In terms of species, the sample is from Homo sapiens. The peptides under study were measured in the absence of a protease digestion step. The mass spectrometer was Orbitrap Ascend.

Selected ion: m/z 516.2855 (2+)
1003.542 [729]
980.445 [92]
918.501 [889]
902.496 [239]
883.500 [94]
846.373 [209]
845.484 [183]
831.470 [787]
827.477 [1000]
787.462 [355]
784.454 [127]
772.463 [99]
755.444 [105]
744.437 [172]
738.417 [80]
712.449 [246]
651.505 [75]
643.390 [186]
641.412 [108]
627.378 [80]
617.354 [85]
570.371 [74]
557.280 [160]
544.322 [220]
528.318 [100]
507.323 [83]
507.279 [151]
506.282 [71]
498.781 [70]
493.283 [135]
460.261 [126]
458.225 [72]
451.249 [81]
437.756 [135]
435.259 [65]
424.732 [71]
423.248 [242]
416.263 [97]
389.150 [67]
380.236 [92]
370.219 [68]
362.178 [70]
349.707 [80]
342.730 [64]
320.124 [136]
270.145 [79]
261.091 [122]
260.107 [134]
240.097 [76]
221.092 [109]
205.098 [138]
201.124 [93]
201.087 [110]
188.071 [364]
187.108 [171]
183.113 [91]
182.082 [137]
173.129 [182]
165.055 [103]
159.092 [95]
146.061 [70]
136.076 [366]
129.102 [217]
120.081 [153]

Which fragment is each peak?
imm W: 159.092
b2+: 187.108
y1+: 205.098
y2+: 320.124
parent-H2O++: 507.279
b5+: 570.371
b6+: 641.412
b7+: 712.449
b8+: 827.477

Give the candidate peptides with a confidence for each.
VSRKVAADW (98%)